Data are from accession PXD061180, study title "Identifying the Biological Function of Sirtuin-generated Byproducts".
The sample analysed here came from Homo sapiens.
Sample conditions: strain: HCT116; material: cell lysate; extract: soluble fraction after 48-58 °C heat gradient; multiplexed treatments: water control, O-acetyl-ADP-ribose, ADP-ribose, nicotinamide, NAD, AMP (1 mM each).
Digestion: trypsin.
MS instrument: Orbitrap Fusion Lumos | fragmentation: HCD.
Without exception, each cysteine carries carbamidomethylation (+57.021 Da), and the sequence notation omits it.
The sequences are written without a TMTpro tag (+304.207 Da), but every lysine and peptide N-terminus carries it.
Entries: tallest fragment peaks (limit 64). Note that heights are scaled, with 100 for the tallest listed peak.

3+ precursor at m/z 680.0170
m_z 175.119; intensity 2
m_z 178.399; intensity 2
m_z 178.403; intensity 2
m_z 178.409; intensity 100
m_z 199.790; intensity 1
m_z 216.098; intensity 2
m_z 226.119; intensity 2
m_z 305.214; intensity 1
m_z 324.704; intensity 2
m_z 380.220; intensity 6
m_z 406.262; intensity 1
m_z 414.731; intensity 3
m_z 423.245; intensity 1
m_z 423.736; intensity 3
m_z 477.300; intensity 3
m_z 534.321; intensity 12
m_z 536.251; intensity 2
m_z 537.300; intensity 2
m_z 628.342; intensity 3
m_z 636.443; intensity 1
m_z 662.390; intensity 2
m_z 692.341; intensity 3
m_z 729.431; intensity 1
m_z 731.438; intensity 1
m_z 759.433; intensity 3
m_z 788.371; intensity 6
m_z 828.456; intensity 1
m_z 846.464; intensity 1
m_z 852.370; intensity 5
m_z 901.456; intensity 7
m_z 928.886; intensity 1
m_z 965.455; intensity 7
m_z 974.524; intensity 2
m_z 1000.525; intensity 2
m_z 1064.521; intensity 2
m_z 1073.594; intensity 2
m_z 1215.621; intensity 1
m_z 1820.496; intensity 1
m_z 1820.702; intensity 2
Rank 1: TAGPQSQVLCGVVM[Oxidation]DR
Posterior probability: 0.99
Other candidates: none found
Modified residues: oxidation on M14; Chemical formula: C78[13C]7H145N23[15N]2O28S2; Precursor mass error: -0.8 ppm; From protein: Alpha-adducin (ADD1, P35611); Protein positions: 516-531; Protein's organism: Homo sapiens
Fragment annotation:
534.321  b3
965.455  y8
901.456  y8-CH4SO
788.371  y7-CH4SO
852.370  y7
628.342  y6-CH4SO
759.433  b5
692.341  y6
477.300  b2
1073.594  b8
974.524  b7
226.119  int AGP
1064.521  y9
536.251  y4
1000.525  y9-CH4SO
175.119  y1
731.438  a5
846.464  b6
406.262  b1
1215.621  y11-CH4SO
305.214  cleaved tag
828.456  b6-H2O